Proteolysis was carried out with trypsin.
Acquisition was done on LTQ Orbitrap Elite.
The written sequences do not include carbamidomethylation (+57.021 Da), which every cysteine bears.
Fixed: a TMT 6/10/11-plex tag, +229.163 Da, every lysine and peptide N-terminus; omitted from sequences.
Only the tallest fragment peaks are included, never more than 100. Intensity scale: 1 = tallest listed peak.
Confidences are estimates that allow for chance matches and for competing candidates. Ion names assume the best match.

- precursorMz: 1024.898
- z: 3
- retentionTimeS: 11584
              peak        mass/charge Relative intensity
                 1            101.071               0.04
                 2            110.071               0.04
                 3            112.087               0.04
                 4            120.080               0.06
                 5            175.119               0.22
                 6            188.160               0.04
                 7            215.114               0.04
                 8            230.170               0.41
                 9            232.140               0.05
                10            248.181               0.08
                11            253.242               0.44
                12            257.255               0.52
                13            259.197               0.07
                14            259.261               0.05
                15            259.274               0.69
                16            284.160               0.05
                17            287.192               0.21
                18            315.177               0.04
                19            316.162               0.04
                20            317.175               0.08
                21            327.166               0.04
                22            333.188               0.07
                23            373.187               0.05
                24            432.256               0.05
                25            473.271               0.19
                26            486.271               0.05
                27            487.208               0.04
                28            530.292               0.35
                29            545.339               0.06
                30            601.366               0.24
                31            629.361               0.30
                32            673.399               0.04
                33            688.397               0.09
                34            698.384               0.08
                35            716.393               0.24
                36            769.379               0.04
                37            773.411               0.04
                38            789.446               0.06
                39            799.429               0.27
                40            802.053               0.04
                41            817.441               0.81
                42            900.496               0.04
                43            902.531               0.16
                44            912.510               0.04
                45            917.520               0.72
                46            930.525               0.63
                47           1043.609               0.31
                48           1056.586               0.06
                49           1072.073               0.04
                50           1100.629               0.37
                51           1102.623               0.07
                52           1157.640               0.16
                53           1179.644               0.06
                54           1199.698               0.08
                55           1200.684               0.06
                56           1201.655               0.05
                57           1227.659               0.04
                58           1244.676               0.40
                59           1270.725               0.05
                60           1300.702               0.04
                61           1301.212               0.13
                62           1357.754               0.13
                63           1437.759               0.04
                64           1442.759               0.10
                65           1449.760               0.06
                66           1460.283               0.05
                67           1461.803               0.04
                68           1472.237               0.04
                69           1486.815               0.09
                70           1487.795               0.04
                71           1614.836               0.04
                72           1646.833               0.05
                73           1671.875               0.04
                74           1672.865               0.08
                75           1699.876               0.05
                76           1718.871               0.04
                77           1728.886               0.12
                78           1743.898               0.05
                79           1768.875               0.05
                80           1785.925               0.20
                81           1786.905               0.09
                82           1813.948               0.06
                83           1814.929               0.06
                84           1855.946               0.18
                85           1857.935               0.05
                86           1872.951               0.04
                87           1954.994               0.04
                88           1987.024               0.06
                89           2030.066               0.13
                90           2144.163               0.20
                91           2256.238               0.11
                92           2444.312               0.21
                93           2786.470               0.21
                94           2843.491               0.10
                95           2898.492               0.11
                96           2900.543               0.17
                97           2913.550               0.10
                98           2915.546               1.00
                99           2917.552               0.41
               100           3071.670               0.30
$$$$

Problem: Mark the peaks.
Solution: y(1) (175.119), y(2) (232.140), y(3) (333.188), y(4) (432.256), y(5) (545.339), y(6) (673.399), y(8) (917.520), y(20) (2030.066), y(22) (2256.238), y(24) (2444.312), y(26)++ (1300.702), y(27) (2786.470), b(1) (287.192), b(2) (473.271), b(3) (530.292), b(4) (629.361), b(5) (716.393), b(6) (817.441), b(7) (930.525), b(8) (1043.609), b(9) (1100.629), b(10) (1199.698), b(11) (1270.725), y(2)-NH3 (215.114), y(3)-H2O (315.177), y(3)-NH3 (316.162), y(8)-NH3 (900.496), y(9)-NH3 (1056.586), y(10)-NH3 (1157.640), y(11)-NH3 (1244.676), y(12)-NH3 (1357.754), y(15)-NH3 (1671.875), y(17)-NH3 (1785.925), b(5)-H2O (698.384), b(6)-H2O (799.429), b(7)-H2O (912.510), a(1) (259.197), a(4) (601.366), a(5) (688.397), a(6) (789.446), a(7) (902.531), int(PFQ) (373.187), int(PFQL) (486.271), Imm-Q (101.071), Imm-R-NH3 (112.087), Imm-F (120.080), cleaved tag (230.170)

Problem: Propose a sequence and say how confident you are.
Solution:
- GWGVSTIIGVAGGGQEISTRPFQLVTGR: firm

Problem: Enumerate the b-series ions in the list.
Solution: b1, b2, b3, b4, b5, b6, b7, b8, b9, b10 and b11.